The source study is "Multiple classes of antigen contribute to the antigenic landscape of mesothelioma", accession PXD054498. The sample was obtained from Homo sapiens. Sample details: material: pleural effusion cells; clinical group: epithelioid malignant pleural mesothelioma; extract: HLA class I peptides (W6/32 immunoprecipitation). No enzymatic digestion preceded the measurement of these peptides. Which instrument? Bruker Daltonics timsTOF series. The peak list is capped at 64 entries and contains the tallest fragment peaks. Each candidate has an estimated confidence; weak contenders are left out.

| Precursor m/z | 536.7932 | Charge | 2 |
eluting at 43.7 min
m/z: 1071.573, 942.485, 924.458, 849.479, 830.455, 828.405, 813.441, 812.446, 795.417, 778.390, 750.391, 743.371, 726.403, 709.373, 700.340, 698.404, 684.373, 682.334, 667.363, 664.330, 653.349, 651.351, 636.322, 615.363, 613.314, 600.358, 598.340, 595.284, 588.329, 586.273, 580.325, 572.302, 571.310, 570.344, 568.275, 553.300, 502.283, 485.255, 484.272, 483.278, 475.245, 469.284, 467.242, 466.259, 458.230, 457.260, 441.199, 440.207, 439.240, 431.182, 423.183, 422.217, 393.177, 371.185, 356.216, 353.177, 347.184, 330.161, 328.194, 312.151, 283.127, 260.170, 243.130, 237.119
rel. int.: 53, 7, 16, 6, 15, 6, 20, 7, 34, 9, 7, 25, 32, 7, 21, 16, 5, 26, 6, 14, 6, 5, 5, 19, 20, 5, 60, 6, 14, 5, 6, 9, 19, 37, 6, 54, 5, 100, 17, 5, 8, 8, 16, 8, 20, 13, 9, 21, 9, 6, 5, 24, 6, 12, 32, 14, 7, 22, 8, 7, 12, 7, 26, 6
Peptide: LEIELQSQL (highly likely, 95%)
Formula: C47H81N11O17
Intensity explained: 58%
Bonds covered: 6 of 8
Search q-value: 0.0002
Observed mass: 1071.572 Da
Marked peaks:
b2 243.130
y3-NH3 330.161
y3 347.184
int. ELQ-H2O 353.177
b3 356.216
int. ELQ 371.185
a4 457.260
y4-NH3 458.230
b4-H2O 467.242
y4 475.245
int. IELQ 484.272
b4 485.255
a5 570.344
y5-NH3 571.310
b5-H2O 580.325
y5 588.329
b5 598.340
a6 698.404
y6-NH3 700.340
b6-NH3 709.373
b6 726.403
b7-H2O 795.417
y7-H2O 812.446
b7 813.441
y7 830.455
b8-NH3 924.458
y8-NH3 942.485